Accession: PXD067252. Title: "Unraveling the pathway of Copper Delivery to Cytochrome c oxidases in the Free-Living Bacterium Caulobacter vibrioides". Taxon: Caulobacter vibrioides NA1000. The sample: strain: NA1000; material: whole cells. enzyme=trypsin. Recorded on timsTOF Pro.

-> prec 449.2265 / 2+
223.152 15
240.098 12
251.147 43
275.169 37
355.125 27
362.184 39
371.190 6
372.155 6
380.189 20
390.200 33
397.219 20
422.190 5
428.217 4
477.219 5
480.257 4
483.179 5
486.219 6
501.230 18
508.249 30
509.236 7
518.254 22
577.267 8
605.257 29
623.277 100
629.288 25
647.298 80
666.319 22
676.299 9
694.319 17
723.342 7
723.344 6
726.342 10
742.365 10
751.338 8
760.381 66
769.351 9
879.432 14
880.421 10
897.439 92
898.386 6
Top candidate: HLEQDAGK
Assignment confidence: 99%
PTMs: none | Molecular formula: C37H60N12O14 | Share of listed intensity explained: 83% | Backbone bonds with an ion: 7 of 7 | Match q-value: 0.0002 | Species: Caulobacter vibrioides | Observed mass: 896.438 Da | Order not shown by the fragments: none
Fragment assignments: b5 623.277, prec 897.439, y6 647.298, y7 760.381, b2 251.147, b3-H2O 362.184, y3 275.169, y4 390.200, b4 508.249, b5-H2O 605.257, y6-H2O 629.288, a6 666.319, y5 518.254, b3 380.189, y5-NH3 501.230, b6 694.319, a2 223.152, y7-H2O 742.365, b6-H2O 676.299, b7 751.338, a7 723.342, int(LEQD) 486.219, int(LEQ) 371.190, a4 480.257